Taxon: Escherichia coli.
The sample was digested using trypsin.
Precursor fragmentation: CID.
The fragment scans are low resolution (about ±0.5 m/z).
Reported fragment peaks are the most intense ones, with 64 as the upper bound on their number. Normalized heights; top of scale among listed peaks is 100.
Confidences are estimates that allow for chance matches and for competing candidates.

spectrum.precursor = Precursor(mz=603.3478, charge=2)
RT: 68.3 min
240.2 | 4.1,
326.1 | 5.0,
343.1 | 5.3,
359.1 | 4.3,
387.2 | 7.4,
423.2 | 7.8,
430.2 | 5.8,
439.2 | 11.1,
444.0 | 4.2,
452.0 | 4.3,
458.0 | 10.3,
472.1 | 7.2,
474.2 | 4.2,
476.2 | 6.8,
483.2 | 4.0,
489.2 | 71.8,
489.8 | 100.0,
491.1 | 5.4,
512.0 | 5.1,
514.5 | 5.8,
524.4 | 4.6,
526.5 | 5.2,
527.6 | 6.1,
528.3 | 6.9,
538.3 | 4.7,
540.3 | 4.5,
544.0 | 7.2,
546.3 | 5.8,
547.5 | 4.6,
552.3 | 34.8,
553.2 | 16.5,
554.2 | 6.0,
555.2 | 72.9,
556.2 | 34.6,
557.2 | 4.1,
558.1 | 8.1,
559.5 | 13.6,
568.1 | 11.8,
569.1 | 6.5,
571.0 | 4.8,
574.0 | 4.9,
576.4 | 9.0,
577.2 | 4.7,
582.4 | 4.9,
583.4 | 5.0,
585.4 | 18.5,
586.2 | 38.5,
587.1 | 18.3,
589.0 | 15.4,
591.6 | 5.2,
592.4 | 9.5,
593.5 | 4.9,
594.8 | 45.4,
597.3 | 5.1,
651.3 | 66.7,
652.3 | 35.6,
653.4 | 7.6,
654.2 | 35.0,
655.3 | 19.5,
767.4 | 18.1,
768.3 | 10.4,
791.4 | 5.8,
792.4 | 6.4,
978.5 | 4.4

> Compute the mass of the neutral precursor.
1204.681 Da. Working: subtract the proton mass 1.00728 from the m/z, then multiply by 2.

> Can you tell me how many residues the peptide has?
Number of residues: 11.

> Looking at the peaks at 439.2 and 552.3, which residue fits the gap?
Between the peaks lies a gap of 113.1, matching leucine or isoleucine (L/I), for which the residue mass is 113.1.

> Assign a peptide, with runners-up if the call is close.
1. IDPILVPDPAR [99%]

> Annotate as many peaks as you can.
343.1 y(3); 458.0 y(4); 555.2 y(5); 654.2 y(6); 767.4 y(7); 489.2 y(9)^2; 439.2 b(4); 552.3 b(5); 651.3 b(6); 594.8 parent-H2O^2; 553.2 b(5) 13C; 556.2 y(5) 13C; 652.3 b(6) 13C; 655.3 y(6) 13C; 768.3 y(7) 13C

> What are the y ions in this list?
y3, y4, y5, y6, y7 and y9.